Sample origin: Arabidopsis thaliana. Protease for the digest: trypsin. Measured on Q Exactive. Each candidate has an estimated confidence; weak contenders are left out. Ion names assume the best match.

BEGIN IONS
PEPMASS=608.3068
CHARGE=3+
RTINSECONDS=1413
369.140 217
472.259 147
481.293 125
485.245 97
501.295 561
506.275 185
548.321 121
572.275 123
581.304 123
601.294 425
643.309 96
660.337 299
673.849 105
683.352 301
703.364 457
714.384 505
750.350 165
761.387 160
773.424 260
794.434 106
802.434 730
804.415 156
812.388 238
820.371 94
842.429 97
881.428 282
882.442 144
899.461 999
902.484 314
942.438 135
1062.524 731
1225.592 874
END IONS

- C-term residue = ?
  The residue is lysine (K).

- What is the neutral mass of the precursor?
  1821.899 Da, where the mass equals 3 times (m/z − 1.00728).

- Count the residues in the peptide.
  It has 15 residues.

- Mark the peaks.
  y4 = 472.259, y5 +E = 601.294, y6 +I = 714.384, y7 +Q = 842.429, y8 +G = 899.461, y9 +Y = 1062.524, y10 +Y = 1225.592, b6 = 761.387, y8-NH3 = 882.442, b5-NH3 = 581.304

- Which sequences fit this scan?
  1. IQEQVYYGQIESHTK (99%)

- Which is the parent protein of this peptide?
  UDP-glucose:glycoprotein glucosyltransferase (UGGT, Q0WL80), residues 690 to 704 (not unique: other genes encoding it, 5).

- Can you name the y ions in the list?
  y4, y5, y6, y7, y8, y9 and y10.

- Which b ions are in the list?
  b6.